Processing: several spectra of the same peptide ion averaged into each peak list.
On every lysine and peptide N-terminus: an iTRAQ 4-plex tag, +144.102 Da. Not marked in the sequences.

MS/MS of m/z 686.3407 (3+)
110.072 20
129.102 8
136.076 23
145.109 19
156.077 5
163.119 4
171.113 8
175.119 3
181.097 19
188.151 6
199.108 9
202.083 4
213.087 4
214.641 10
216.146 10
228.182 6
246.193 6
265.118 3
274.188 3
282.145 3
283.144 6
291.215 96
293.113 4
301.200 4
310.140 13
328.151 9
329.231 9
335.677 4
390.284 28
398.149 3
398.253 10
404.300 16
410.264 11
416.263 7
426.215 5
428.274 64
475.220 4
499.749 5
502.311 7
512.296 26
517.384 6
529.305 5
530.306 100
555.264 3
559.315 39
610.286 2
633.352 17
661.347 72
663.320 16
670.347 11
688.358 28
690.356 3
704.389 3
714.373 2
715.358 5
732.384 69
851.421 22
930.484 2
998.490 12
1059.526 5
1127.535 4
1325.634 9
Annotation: 110.072 -> immonium H; 136.076 -> immonium Y; 145.109 -> intact tag; 171.113 -> int PT-CO; 181.097 -> int PT-H2O; 188.151 -> a1; 199.108 -> int PT; 202.083 -> int SN; 214.641 -> y2 2+; 216.146 -> b1; 265.118 -> int YE-CO; 274.188 -> y1-NH3; 291.215 -> y1; 293.113 -> int YE; 310.140 -> int PTE-H2O; 328.151 -> int PTE; 329.231 -> b2; 335.677 -> y4-H2O 2+; 398.149 -> int EMH; 398.253 -> b3-H2O; 410.264 -> y2-H2O; 416.263 -> b3; 426.215 -> y5 2+; 428.274 -> y2; 475.220 -> int PTEF; 499.749 -> y6 2+; 502.311 -> a4; 512.296 -> b4-H2O; 530.306 -> b4; 555.264 -> y7-H2O 2+; 559.315 -> y3; 633.352 -> a5; 661.347 -> b5; 663.320 -> y9 2+; 670.347 -> y4-H2O; 688.358 -> y4; 704.389 -> a6; 714.373 -> b6-H2O; 715.358 -> b6-NH3; 732.384 -> b6; 851.421 -> y5; 930.484 -> b8; 998.490 -> y6; 1059.526 -> b9; 1127.535 -> y7; 1325.634 -> y9
Sequences that fit:
  ALSNMAPTEFYEMHK | 0.99
Mods: only the fixed ones
Monoisotopic mass: 2056.0002 Da
Matched intensity: 89%

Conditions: Sample species: Plasmodium falciparum. Tandem mass spectra were obtained by HCD.